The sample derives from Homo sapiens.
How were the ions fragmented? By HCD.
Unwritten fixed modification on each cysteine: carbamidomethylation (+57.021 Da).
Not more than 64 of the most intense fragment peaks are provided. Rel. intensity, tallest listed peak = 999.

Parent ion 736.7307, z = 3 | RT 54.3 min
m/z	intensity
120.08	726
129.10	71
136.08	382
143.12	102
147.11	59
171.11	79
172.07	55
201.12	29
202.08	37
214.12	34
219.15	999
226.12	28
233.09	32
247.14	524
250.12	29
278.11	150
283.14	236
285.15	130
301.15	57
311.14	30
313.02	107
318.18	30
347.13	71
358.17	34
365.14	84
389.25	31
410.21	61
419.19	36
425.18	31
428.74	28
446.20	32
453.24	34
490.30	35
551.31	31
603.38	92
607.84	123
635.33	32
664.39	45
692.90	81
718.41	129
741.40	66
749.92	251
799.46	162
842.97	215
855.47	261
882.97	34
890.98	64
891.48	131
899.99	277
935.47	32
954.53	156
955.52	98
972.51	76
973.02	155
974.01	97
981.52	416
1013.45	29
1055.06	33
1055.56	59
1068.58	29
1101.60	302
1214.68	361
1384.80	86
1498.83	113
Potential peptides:
- VFYNSVNGIIFVHDLTNKK (prob. 99%)
Modified residues: none
Monoisotopic mass: 2207.1739 Da
Share of listed intensity explained: 91%
Backbone bonds with an ion: 17 of 18
Protein match: Rab-like protein 3 (RABL3, Q5HYI8)
Location: 83-101
Measured neutral mass: 2207.170 Da
Fragment ions:
* 147.11 = y(1)
* 389.25 = y(3)
* 490.30 = y(4)
* 603.38 = y(5)
* 718.41 = y(6)
* 855.47 = y(7)
* 954.53 = y(8)
* 1101.60 = y(9)
* 551.31 = y(9)(2+)
* 1214.68 = y(10)
* 607.84 = y(10)(2+)
* 664.39 = y(11)(2+)
* 1384.80 = y(12)
* 692.90 = y(12)(2+)
* 1498.83 = y(13)
* 749.92 = y(13)(2+)
* 799.46 = y(14)(2+)
* 842.97 = y(15)(2+)
* 899.99 = y(16)(2+)
* 981.52 = y(17)(2+)
* 1055.06 = y(18)(2+)
* 247.14 = b(2)
* 410.21 = b(3)
* 129.10 = y(1)-H2O
* 890.98 = y(16)-H2O(2+)
* 891.48 = y(16)-NH3(2+)
* 972.51 = y(17)-H2O(2+)
* 973.02 = y(17)-NH3(2+)
* 219.15 = a(2)
* 143.12 = internal GI-CO
* 171.11 = internal GI
* 172.07 = internal NG
* 202.08 = internal NS
* 214.12 = internal VN
* 250.12 = internal YN-CO
* 278.11 = internal YN
* 283.14 = internal FY-CO
* 285.15 = internal NGI
* 301.15 = internal NSV
* 311.14 = internal FY
* 347.13 = internal YNS-H2O
* 358.17 = internal SVNG
* 365.14 = internal YNS
* 425.18 = internal FYN
* 120.08 = Imm-F
* 136.08 = Imm-Y
* 1055.56 = y(18)(2+)+i